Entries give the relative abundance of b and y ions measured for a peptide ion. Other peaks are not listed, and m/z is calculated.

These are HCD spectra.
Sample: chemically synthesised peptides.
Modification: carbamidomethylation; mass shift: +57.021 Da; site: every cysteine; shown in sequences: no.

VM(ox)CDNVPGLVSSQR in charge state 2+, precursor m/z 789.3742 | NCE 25
175.119	3	y1
247.111	7	b2
303.178	1	y2
390.210	3	y3
407.142	2	b3
477.242	16	y4
522.169	3	b4
576.310	8	y5
636.212	11	b5
666.322	2	y12(2+)
735.280	32	b6
739.840	3	y13(2+)
746.416	4	y7
843.468	100	y8
942.537	4	y9
1002.438	3	b9
1056.580	4	y10
1101.507	4	b10
1171.607	3	y11
1331.637	11	y12

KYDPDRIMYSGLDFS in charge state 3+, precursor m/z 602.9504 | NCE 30
106.050	24	y1
253.118	22	y2
292.166	5	b2
368.145	1	y3
407.193	25	b3
510.253	4	b8(2+)
591.784	7	b9(2+)
619.272	2	b5
635.300	8	b10(2+)
663.811	26	b11(2+)
720.353	14	b12(2+)
775.373	1	b6
777.867	100	b13(2+)
851.401	4	b14(2+)
888.457	1	b7
1019.498	3	b8
1182.561	2	b9
1326.615	2	b11
1554.726	2	b13

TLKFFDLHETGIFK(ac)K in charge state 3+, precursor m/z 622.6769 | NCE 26
147.113	14	y1
215.139	23	b2
317.218	18	y2
343.234	6	b3
464.287	18	y3
490.302	15	b4
501.274	34	y8(2+)
501.774	37	b8(2+)
557.816	89	y9(2+)
566.295	24	b9(2+)
577.371	5	y4
615.330	10	y10(2+)
634.392	20	y5
637.371	4	b5
645.330	5	b11(2+)
688.864	32	y11(2+)
701.872	6	b12(2+)
735.440	45	y6
752.398	41	b6
762.398	94	y12(2+)
775.406	4	b13(2+)
826.446	100	y13(2+)
860.459	5	b14(2+)
864.483	45	y7
865.482	34	b7
1001.541	11	y8
1002.541	8	b8
1114.625	3	y9
1229.652	3	y10
1376.721	1	y11

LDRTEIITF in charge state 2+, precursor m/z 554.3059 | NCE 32
166.086	50	y1
267.134	53	y2
385.219	8	b3
471.766	12	b8(2+)
486.267	2	b4
615.310	56	b5
728.394	100	b6
841.478	66	b7
942.525	12	b8

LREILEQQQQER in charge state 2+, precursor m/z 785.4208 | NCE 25
175.119	99	y1
270.192	16	b2
512.319	14	b4
560.279	15	y4
754.446	84	b6
816.396	100	y6
945.438	54	y7
1010.563	20	b8
1058.522	18	y8
1171.607	25	y9
1266.680	18	b10
1300.649	66	y10
1395.723	96	b11

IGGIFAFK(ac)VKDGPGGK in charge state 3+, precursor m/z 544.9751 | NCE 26
171.113	7	b2
228.134	7	b3
341.218	2	b4
415.230	5	y5
464.267	1	y9(2+)
530.257	2	y6
537.801	7	y10(2+)
573.319	11	y11(2+)
646.854	57	y12(2+)
658.352	3	y7
703.396	5	y13(2+)
731.906	33	y14(2+)
757.420	4	y8
760.417	100	y15(2+)
927.526	3	y9
1074.594	3	y10
1145.631	2	y11

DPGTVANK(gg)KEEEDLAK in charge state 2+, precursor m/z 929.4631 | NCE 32
147.113	15	y1
213.087	8	b2
218.150	21	y2
270.108	8	b3
331.234	20	y3
371.156	19	b4
446.261	7	y4
470.225	15	b5
541.262	17	b6
575.304	10	y5
694.854	12	y11(2+)
704.346	14	y6
744.389	17	y12(2+)
833.389	11	y7
871.950	100	y15(2+)
897.442	8	b8
961.484	14	y8
1317.664	26	y10
1388.702	36	y11

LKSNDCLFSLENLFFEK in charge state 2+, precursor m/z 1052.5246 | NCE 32
147.113	43	y1
242.186	61	b2
276.155	46	y2
329.218	19	b3
423.224	100	y3
443.261	9	b4
558.288	41	b5
570.292	87	y4
654.319	8	b11(2+)
683.376	27	y5
711.340	16	b12(2+)
718.319	20	b6
767.882	13	b13(2+)
797.419	44	y6
831.403	20	b7
926.462	35	y7
978.471	27	b8
979.472	13	b16(2+)
995.983	20	y16(2+)
1039.546	28	y8
1065.503	14	b9
1126.578	82	y9
1178.587	11	b10
1273.646	70	y10
1307.630	13	b11
1386.730	24	y11
1421.673	18	b12
1534.757	8	b13
1546.761	23	y12
1661.788	6	y13
1681.825	5	b14
1775.831	9	y14
1828.894	4	b15
1862.863	24	y15

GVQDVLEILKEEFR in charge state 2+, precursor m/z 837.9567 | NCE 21
157.097	7	b2
175.119	13	y1
285.156	12	b3
322.187	100	y2
400.183	29	b4
451.230	25	y3
499.251	58	b5
580.273	58	y4
612.335	26	b6
638.369	34	y10(2+)
695.882	18	y11(2+)
708.367	57	y5
741.378	27	b7
759.912	74	y12(2+)
809.446	23	y13(2+)
821.452	60	y6
854.462	41	b8
934.536	44	y7
967.546	45	b9
1063.578	44	y8
1095.641	10	b10
1176.662	63	y9
1224.683	16	b11
1353.726	48	b12
1390.758	11	y11

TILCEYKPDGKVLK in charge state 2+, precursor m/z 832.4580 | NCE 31
147.113	21	y1
215.139	100	b2
260.197	39	y2
328.223	26	b3
359.265	16	y3
488.254	10	b4
544.382	36	y5
617.296	11	b5
653.329	6	b11(2+)
668.850	40	y11(2+)
702.863	18	b12(2+)
725.392	81	y12(2+)
756.461	84	y7
759.405	15	b13(2+)
780.360	10	b6
781.934	5	y13(2+)
884.556	28	y8
908.455	4	b7
1047.620	33	y9
1120.534	12	b9
1176.662	26	y10
1305.651	11	b11
1336.693	34	y11
1404.719	11	b12
1449.777	20	y12
1517.803	4	b13

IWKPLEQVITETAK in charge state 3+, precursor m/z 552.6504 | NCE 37
147.113	45	y1
218.150	29	y2
300.171	27	b2
319.198	49	y3
448.240	26	y4
549.288	100	y5
614.843	21	y11(2+)
662.372	88	y6
678.890	19	y12(2+)
761.440	39	y7
767.445	9	b6
889.499	14	y8
895.504	11	b7
994.572	3	b8
1018.542	20	y9
1131.626	10	y10
1228.678	53	y11

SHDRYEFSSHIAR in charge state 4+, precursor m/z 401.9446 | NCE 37
175.119	66	y1
180.124	1	y3(2+)
225.098	39	b2
246.156	79	y2
248.617	5	b4(2+)
248.653	29	y4(2+)
292.169	7	y5(2+)
330.148	3	b5(2+)
335.685	5	y6(2+)
340.125	4	b3
359.240	100	y3
394.670	21	b6(2+)
409.219	3	y7(2+)
460.893	3	y11(3+)
468.204	15	b7(2+)
496.226	4	b4
496.299	19	y4
511.720	6	b8(2+)
555.236	3	b9(2+)
583.331	12	y5
659.290	2	b5
670.363	9	y6
788.332	13	b6
817.432	2	y7
935.401	4	b7
1022.433	3	b8